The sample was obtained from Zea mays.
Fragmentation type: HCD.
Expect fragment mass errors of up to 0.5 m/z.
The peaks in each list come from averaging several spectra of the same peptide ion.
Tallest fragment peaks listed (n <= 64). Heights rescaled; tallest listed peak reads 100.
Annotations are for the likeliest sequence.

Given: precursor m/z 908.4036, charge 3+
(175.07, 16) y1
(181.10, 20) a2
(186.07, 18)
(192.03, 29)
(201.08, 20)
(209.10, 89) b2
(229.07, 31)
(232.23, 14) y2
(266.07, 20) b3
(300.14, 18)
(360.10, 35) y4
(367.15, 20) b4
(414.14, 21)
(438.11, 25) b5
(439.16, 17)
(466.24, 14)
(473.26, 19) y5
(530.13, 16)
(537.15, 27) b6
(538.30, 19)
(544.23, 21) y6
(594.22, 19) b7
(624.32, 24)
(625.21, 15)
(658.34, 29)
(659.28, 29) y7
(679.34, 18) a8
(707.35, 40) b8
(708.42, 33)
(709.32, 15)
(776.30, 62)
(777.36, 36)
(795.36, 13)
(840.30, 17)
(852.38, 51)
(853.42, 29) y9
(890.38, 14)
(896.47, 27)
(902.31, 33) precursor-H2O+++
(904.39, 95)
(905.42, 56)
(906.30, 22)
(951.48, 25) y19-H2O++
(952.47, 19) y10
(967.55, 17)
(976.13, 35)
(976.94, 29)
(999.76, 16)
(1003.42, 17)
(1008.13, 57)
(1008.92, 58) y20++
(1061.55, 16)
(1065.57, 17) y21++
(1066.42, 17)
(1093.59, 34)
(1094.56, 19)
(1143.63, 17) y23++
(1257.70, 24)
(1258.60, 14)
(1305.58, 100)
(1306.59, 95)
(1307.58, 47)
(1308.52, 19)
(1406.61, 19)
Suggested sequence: AHGTAVGLPSDDDM(ox)GN(deam)SEVGHN(deam)ALGAGR
Confidence: high, 99%
Could also be: none in contention
Chemical formula: C109H171N35O45S | Intensity explained: 32% | Source protein: 2,3-bisphosphoglycerate-independent phosphoglycerate mutase (P30792) | Location: 65-92